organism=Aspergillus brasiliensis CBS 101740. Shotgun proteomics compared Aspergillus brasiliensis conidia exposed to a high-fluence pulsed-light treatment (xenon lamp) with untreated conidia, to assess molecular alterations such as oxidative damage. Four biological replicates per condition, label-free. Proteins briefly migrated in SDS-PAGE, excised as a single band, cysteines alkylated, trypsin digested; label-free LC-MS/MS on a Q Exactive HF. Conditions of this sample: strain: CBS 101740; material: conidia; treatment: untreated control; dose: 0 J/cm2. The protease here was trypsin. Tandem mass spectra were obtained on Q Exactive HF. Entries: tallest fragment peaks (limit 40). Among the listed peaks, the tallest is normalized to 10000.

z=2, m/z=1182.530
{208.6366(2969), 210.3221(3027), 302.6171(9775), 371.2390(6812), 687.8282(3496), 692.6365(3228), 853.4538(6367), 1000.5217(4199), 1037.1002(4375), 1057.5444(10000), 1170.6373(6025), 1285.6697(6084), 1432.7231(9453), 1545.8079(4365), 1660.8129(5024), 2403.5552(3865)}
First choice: NGNC[Carbamidomethyl]EEDLFDLGFTFSFPVR
How sure: good
Close rivals: none
Modifications: carbamidomethylation on C4
Intensity explained: 53%
Cleavages seen: 7 of 19
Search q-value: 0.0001
Protein match: Phosphotransferase (ASPBRDRAFT_129535, A0A1L9UE40)
Protein positions: 140-159
Species: Aspergillus brasiliensis
Observed mass: 2363.045 Da
Peak labels: 371.24 -> y3, 853.45 -> y7, 1000.52 -> y8, 1057.54 -> y9, 1170.64 -> y10, 1432.72 -> y12, 1545.81 -> y13